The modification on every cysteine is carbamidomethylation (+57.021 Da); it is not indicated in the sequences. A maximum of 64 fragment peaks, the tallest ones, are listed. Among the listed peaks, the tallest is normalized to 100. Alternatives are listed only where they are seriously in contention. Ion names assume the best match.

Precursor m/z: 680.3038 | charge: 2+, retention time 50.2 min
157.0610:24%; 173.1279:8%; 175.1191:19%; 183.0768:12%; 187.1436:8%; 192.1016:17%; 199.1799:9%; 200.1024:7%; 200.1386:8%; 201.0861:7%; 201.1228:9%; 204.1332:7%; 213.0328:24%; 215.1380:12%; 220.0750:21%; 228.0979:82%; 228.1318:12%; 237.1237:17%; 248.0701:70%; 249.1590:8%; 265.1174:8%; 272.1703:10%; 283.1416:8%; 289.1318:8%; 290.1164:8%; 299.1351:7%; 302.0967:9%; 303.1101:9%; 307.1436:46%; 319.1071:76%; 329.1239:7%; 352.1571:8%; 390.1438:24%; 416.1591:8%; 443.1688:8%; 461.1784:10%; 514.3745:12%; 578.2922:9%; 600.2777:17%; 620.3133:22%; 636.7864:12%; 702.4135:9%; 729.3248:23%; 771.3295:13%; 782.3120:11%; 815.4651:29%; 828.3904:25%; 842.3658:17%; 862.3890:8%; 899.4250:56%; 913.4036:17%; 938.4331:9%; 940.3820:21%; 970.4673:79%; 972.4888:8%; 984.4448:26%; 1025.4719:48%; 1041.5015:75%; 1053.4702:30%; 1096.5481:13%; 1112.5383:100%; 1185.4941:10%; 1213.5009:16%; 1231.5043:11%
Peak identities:
ion	m/z
y2 +CK	307.1436
y5 +TGL	578.2922
y7 +ID[Cation:Na]	828.3904
y8 +A	899.4250
y9 +A	970.4673
y10 +A	1041.5015
y11 +A	1112.5383
y12²⁺ +C	636.7864
b2 +SC	248.0701
b3 +A	319.1071
b4 +A	390.1438
b5 +A	461.1784
b8 +AID[Cation:Na]	782.3120
b10 +TG	940.3820
b11 +L	1053.4702
b12 +C	1213.5009
y2-H2O	289.1318
y2-NH3	290.1164
b5-H2O	443.1688
a2	220.0750
a11	1025.4719
a12	1185.4941
internal CAA	303.1101
Peptide call: SCAAAAIDTGLCK, carrying a sodium ion in place of a proton (+21.982 Da) at an undetermined site
Conf.: fairly confident, 90%
Measured neutral mass: 1358.593 Da

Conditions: Digestion protease: trypsin. For these measurements the instrument was Q Exactive.